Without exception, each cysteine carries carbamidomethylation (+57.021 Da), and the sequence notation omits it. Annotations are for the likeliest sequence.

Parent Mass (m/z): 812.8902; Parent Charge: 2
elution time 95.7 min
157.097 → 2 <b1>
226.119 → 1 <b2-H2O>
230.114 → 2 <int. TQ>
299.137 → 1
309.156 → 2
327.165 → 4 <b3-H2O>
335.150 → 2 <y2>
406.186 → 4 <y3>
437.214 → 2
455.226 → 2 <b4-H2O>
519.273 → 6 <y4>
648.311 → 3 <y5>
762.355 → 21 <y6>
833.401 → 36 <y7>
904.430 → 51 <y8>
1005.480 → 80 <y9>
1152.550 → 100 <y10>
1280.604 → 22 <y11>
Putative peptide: (carb)-LSTQFTAANELACR
Assignment confidence: 0.90
Alternatives: none
Modified residues: carbamylation on the N-terminus
Calculated mass: 1623.7675 Da
Error: -1.0 ppm
Taxon: Homo sapiens
Order taken from the database: S2-T3, C13-R14

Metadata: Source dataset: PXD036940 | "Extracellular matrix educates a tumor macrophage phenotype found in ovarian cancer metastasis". Derived from Homo sapiens. Proteins were proteolysed with trypsin. The mass spectrometer used for acquisition was Q Exactive.